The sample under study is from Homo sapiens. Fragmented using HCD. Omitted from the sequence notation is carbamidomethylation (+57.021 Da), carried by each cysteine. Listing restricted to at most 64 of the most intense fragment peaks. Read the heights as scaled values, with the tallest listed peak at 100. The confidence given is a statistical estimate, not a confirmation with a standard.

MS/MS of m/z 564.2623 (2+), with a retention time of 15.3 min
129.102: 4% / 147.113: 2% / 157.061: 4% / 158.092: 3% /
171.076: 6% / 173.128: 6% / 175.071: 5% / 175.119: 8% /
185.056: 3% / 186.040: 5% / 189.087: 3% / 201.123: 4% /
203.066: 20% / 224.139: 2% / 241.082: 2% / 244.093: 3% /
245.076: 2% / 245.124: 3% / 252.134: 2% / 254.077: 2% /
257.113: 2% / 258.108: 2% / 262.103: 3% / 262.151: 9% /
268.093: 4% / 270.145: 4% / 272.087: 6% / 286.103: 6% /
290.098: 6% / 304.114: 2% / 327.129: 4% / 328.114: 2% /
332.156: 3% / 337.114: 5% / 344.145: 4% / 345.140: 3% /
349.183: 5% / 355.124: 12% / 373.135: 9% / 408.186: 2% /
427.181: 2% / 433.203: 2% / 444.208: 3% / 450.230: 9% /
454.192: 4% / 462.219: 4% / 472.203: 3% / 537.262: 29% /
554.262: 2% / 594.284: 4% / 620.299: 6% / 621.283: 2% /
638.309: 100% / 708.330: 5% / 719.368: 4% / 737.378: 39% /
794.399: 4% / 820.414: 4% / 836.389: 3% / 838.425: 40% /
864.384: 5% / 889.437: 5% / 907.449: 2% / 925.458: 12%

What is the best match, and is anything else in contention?
SDSTVTSTSSR, 99%

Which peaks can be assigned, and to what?
158.09: y1-17; 171.08: int. ST-18; 173.13: int. TV-28; 175.07: a2; 175.12: y1; 185.06: b2-18; 189.09: int. ST; 201.12: int. TV; 203.07: b2; 245.12: y2-17; 262.10: a3; 262.15: y2; 272.09: b3-18; 286.10: int. DST-18; 290.10: b3; 304.11: int. DST; 332.16: y3-17; 349.18: y3; 373.14: b4-18; 433.20: y4-17; 450.23: y4; 472.20: b5-18; 537.26: y5; 620.30: y6-18; 621.28: y6-17; 638.31: y6; 719.37: y7-18; 737.38: y7; 820.41: y8-18; 838.43: y8; 907.45: y9-18; 925.46: y9

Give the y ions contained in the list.
y1, y2, y3, y4, y5, y6, y7, y8 and y9.

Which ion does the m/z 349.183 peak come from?
The peak at m/z 349.183 is y3: the last 3 residues (SSR), charge 1+.

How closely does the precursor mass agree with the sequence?
We calculate m/z 564.2624, so the error is -0.1 ppm.